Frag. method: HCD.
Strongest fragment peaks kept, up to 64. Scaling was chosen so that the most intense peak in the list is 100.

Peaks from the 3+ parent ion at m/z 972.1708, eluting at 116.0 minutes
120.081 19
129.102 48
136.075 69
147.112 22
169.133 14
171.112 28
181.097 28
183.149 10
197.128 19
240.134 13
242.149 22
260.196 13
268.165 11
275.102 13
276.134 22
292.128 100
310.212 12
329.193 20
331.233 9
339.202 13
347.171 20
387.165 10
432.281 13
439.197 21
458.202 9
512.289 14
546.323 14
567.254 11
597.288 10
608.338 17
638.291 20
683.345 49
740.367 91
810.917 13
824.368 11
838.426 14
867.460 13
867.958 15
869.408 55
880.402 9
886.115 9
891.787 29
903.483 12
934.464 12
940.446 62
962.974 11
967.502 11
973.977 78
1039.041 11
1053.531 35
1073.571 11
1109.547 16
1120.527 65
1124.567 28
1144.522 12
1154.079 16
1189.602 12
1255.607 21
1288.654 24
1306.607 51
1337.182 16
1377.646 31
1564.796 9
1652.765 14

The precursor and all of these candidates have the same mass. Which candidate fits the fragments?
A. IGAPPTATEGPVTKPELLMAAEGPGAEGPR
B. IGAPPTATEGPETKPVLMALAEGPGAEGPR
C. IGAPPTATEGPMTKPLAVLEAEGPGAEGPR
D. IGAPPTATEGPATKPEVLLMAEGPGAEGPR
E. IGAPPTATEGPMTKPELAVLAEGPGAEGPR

Candidate B: IGAPPTATEGPETKPVLMALAEGPGAEGPR. Looking at matched b and y ions, we get 16 for A, 18 for B, 15 for C, 15 for D and 16 for E.

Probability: 99%
Ions assigned:
- 171.112: b2
- 242.149: b3
- 310.212: int PVL
- 329.193: y3
- 339.202: b4
- 512.289: int PVLMA
- 597.288: int PPTATE
- 608.338: b7
- 683.345: y7
- 740.367: y8
- 838.426: b9
- 869.408: y9
- 891.787: y27+++
- 940.446: y10
- 1039.041: y21++
- 1053.531: y11
- 1124.567: y12
- 1154.079: y23++
- 1189.602: y24++
- 1255.607: y13
- 1288.654: y26++
- 1337.182: y27++